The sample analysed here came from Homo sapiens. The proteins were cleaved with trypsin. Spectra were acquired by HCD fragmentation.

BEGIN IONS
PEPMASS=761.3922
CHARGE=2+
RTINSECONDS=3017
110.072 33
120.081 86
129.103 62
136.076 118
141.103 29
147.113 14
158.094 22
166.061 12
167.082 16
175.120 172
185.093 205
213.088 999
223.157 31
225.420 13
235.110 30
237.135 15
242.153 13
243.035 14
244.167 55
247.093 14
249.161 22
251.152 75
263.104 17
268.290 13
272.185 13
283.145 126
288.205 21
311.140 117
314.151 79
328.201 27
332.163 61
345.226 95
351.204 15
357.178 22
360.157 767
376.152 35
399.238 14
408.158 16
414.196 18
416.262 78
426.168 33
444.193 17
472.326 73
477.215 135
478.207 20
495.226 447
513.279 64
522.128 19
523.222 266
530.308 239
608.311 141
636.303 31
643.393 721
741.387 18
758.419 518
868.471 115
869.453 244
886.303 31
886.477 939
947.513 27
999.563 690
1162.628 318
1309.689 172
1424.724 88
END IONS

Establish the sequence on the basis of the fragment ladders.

A neutral mass of 1520.770 Da follows from the precursor at m/z 761.3922 with charge 2+.

Starting from water plus a proton (19.018), the y series reads from the C-terminus:
y1 175.120: +156.102 = R
y2 288.205: +113.085 = L/I
y3 345.226: +57.021 = G
y4 416.262: +71.036 = A
y5 530.308: +114.046 = N
y6 643.393: +113.085 = L/I
y7 758.419: +115.026 = D
y8 886.477: +128.058 = Q
y9 999.563: +113.086 = L/I
y10 1162.628: +163.065 = Y
y11 1309.689: +147.061 = F
y12 1424.724: +115.035 = D
End of the y ladder to MH+: 97.05 = P

b series read N-terminus first; origin at a proton (1.007):
b2 213.088: +212.081 = perhaps D + P (order unknown)
b3 360.157: +147.069 = F
b4 523.222: +163.065 = Y
b5 636.303: +113.081 = L/I

The matching sequence is PDFYIQDINAGLR, which has a calculated mass of 1520.762 Da. Telling L from I takes more than these masses.

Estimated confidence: 99%
Assigned peaks: y1 +R = 175.120, y2 +L = 288.205, y3 +G = 345.226, y4 +A = 416.262, y5 +N = 530.308, y6 +I = 643.393, y7 +D = 758.419, y8 +Q = 886.477, y9 +I = 999.563, y10 +Y = 1162.628, y11 +F = 1309.689, y12 +D = 1424.724, b2 +PD = 213.088, b3 +F = 360.157, b4 +Y = 523.222, b5 +I = 636.303, y1-NH3 = 158.094, y3-NH3 = 328.201, y4-NH3 = 399.238, y5-NH3 = 513.279, y7-NH3 = 741.387, y8-H2O = 868.471, y8-NH3 = 869.453, a2 = 185.093, a3 = 332.163, a4 = 495.226, a5 = 608.311, int(DF-CO) = 235.110, int(IQ) = 242.153, int(DF) = 263.104, int(FY-CO) = 283.145, int(FY) = 311.140, int(IQD) = 357.178, int(DFY) = 426.168, imm. F = 120.081, imm. Y = 136.076